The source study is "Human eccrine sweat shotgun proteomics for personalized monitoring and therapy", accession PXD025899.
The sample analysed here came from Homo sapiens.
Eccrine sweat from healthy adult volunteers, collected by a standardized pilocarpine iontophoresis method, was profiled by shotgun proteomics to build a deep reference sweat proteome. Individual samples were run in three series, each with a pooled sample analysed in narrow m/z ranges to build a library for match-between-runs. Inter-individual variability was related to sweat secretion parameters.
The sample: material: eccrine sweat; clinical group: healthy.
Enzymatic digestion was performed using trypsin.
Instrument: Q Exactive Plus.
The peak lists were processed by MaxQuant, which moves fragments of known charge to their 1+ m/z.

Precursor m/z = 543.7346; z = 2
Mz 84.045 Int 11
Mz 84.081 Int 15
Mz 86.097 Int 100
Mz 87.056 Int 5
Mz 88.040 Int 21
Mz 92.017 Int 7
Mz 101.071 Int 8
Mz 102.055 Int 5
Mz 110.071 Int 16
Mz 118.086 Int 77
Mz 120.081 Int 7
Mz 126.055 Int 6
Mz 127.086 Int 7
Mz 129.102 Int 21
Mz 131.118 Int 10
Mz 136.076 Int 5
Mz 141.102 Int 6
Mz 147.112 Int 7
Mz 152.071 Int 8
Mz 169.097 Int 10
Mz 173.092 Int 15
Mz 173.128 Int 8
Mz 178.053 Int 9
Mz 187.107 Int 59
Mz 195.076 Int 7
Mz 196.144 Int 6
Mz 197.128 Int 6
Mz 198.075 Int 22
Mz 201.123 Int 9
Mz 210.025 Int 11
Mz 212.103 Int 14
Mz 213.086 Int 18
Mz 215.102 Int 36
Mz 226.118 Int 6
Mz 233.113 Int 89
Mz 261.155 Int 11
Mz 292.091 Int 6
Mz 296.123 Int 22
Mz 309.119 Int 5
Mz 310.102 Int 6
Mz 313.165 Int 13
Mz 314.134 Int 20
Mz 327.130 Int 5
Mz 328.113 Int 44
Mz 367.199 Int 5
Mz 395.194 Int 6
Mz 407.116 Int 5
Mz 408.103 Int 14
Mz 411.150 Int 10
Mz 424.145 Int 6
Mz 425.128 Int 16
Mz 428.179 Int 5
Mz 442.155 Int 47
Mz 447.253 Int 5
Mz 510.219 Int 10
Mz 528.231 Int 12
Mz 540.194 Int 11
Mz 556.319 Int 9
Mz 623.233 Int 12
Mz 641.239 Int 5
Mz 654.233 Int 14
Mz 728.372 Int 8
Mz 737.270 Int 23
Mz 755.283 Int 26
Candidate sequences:
- NPDDPDTVDV (0.99)
Elemental formula: C44H67N11O21
Theoretical neutral mass: 1085.4513 Da
Share of listed intensity explained: 49%
Backbone bonds with an ion: 7 of 9
Precursor neutral mass: 1085.455 Da
Ions assigned: y2 at 233.113; y1 at 118.086; b4 at 442.155; int(PDD) at 328.113; y2-H2O at 215.102; b7 at 755.283; b7-H2O at 737.270; int(PDT-H2O) at 296.123; Imm-D at 88.040; int(PDT) at 314.134; b4-NH3 at 425.128; b2 at 212.103; b6 at 654.233; int(PDTVD) at 528.231; int(PDDPD) at 540.194; b2-NH3 at 195.076; b4-H2O at 424.145; b3-NH3 at 310.102; b3-H2O at 309.119; b3 at 327.130; a1 at 87.056; int(PDDPDT) at 641.239